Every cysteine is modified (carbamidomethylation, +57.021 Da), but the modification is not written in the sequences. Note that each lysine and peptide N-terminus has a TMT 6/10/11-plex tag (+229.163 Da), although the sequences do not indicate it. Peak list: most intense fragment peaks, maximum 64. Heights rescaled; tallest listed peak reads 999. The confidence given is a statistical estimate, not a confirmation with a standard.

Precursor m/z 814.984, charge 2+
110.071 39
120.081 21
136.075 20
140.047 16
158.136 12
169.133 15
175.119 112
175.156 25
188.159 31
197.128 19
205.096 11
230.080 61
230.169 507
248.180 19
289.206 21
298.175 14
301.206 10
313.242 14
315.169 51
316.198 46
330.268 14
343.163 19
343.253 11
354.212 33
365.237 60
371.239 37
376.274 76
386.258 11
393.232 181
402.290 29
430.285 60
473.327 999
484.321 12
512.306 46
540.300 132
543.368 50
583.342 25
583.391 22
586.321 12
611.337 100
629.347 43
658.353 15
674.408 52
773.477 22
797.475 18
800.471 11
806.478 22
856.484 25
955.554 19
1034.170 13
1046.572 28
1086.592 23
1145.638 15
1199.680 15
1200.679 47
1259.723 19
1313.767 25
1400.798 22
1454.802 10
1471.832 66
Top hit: SIIMVGSEVIPVR
Chance of being right: 0.98
Explained intensity: 31%
Protein's organism: Nematostella vectensis
Labelled peaks:
- 175.119: y1
- 371.239: y3
- 484.321: y4
- 583.391: y5
- 856.484: y8
- 955.554: y9
- 1086.592: y10
- 1199.680: y11
- 430.285: b2
- 543.368: b3
- 674.408: b4
- 773.477: b5
- 1046.572: b8
- 1145.638: b9
- 354.212: y3-NH3
- 289.206: a1
- 402.290: a2
- 230.169: intact tag

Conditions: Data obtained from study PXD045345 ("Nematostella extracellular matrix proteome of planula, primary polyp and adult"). This sample is of Nematostella vectensis origin. Conditions of this sample: material: decellularized mesoglea (extracellular matrix). The proteins underwent trypsin digestion. MS instrument: Q Exactive.